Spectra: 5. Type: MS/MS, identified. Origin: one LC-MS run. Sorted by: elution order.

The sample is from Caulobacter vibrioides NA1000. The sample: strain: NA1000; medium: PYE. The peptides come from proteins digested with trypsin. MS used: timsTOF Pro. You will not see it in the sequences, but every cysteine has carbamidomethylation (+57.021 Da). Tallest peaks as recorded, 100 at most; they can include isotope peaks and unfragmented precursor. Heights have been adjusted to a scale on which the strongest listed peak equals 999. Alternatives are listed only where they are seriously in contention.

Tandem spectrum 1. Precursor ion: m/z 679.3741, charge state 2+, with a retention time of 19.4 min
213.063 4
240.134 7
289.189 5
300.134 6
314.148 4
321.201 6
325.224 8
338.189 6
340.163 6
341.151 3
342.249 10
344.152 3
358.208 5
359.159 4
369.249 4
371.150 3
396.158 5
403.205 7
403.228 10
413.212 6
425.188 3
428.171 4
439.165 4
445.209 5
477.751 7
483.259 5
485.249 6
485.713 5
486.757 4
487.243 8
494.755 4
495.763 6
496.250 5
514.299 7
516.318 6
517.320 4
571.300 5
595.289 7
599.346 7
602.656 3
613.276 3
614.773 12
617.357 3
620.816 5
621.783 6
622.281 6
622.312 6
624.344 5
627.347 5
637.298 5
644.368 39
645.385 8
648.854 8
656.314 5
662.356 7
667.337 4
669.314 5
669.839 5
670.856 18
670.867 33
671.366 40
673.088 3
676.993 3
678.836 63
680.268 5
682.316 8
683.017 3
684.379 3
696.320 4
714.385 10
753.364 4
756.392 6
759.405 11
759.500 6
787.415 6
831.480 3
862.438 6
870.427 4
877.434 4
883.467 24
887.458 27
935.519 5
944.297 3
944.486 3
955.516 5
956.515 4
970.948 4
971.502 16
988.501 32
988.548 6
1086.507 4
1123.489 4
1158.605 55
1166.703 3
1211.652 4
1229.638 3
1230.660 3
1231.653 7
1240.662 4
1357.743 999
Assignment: KAGLTQDQLVER
Confidence: 90%
Calculated mass: 1356.7361 Da
Fragment annotation: parent 1357.743, y10 1158.605, parent-NH3²⁺ M+1 671.366, y5 644.368, parent-NH3²⁺ 670.867, y8 988.501, y7 887.458, y6 759.405, y3 403.228, b7 714.385, b3-NH3 240.134, b6 599.346, y4 516.318, b8-NH3²⁺ 413.212, y5-NH3 627.347, b9 955.516, y10-NH3²⁺ 571.300, b9 M+1 956.515, y8²⁺ 494.755, y4 M+1 517.320, y7-NH3 870.427, y11 1229.638

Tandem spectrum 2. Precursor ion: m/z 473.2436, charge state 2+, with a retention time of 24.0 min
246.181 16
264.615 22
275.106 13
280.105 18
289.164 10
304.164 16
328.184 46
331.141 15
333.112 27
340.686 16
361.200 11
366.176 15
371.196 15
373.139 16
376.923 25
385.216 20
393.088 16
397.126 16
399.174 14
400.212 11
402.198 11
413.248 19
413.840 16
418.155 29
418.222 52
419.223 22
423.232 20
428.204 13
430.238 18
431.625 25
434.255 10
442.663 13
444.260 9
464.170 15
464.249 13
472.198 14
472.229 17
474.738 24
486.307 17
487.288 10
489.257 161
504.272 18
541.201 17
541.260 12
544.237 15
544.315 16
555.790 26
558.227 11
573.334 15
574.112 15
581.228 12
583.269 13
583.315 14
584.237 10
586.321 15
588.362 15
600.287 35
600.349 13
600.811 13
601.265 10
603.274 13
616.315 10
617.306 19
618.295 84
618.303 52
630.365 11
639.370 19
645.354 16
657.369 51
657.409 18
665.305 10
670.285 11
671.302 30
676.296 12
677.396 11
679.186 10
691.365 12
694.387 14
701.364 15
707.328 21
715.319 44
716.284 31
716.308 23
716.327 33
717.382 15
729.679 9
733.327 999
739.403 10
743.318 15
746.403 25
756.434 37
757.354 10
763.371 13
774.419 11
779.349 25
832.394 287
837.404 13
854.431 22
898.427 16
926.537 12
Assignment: LVDEAGWR
Confidence: 99%
Calculated mass: 944.4716 Da
Fragment annotation: y6 733.327, y7 832.394, y4 489.257, y3 418.222, y5 618.303, b3 328.184, y6-H2O 715.319, y5-H2O 600.287, y6-H2O M+1 716.327, y6-NH3 716.308, y3 M+1 419.223, y2 361.200, y3-H2O 400.212, y5-NH3 601.265

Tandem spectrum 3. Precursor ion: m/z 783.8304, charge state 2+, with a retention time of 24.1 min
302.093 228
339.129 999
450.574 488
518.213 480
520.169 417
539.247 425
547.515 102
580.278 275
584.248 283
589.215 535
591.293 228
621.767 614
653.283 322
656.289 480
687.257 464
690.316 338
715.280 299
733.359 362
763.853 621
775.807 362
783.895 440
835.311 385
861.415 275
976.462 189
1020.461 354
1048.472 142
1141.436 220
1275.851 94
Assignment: GDEM(ox)AADQAAVDAMR
Confidence: 90%
Calculated mass: 1565.6450 Da
Fragment annotation: b5 520.169, y7 733.359, y8 861.415, b3 302.093, y5 591.293, y9 976.462

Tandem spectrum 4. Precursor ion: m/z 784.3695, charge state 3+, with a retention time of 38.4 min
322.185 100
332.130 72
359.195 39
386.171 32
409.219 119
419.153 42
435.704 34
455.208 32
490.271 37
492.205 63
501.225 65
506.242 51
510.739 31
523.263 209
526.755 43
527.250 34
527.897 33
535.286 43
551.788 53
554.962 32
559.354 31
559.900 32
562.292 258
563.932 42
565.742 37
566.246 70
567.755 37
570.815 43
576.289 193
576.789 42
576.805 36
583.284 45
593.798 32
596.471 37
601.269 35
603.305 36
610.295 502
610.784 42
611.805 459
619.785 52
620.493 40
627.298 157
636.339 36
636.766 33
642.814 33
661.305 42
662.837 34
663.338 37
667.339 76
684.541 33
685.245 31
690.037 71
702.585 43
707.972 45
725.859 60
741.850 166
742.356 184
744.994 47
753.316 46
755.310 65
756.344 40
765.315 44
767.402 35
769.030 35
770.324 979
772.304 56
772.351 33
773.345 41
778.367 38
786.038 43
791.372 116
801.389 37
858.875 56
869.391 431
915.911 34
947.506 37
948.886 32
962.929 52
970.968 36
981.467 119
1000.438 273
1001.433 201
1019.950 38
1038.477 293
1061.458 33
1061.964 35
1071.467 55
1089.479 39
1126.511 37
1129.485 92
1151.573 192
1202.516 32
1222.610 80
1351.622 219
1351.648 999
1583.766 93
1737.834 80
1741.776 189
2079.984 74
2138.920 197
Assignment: VITDAHQTDGLAEMVCSNSFR
Confidence: 90%
Calculated mass: 2350.0682 Da
Fragment annotation: b13 1351.648, y6 770.324, y5 610.295, b12²⁺ 611.805, y7 869.391, b10 1038.477, y8 1000.438, y4 523.263, y19 2138.920, b11²⁺ 576.289, b11 1151.573, b16 1741.776, b14²⁺ M+1 742.356, b14²⁺ 741.850, y3 409.219, b9 981.467, b15²⁺ 791.372, y2 322.185, y9 1129.485, b12 1222.610, internal-AEM 332.130, y8-NH3²⁺ 492.205, b18-H2O²⁺ 962.929, y4-NH3 506.242, b11²⁺ M+1 576.789, parent-H2O³⁺ 778.367, y20²⁺ 1126.511, y19-NH3²⁺ M+1 1061.964, y19-NH3²⁺ 1061.458, b10-H2O²⁺ 510.739

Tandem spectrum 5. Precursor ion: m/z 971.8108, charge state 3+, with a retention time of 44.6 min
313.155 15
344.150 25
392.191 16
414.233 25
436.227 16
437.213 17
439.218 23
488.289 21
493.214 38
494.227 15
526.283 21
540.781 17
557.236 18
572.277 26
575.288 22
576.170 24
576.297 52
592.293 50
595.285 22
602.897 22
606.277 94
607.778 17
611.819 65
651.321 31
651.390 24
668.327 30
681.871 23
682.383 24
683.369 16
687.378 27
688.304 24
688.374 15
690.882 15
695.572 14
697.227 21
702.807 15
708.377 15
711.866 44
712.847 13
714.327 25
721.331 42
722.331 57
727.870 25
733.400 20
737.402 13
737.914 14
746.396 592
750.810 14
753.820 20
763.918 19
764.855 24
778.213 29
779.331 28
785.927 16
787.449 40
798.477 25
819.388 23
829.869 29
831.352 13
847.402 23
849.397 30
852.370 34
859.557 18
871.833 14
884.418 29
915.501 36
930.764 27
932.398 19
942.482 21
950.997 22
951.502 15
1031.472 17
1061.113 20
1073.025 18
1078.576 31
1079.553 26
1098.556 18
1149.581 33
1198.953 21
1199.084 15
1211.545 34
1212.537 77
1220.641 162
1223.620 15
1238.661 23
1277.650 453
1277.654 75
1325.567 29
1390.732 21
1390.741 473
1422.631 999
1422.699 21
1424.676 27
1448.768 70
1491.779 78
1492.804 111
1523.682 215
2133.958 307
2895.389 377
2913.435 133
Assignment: VPGVYVTAAGYAAGITPNPTYEEVCTGR
Confidence: 90%
Calculated mass: 2912.4015 Da
Fragment annotation: y12 1422.631, b15 1390.741, y13 1523.682, b13 1220.641, parent 2913.435, y10²⁺ 606.277, b16 1491.779, b14 1277.654, y5 592.293, y6 721.331, b8 787.449, y4 493.214, b10 915.501, y10 1211.545, b12 1149.581, b11 1078.576, y11 1325.567, y15²⁺ 847.402, y13-NH3²⁺ 753.820, y12-H2O²⁺ 702.807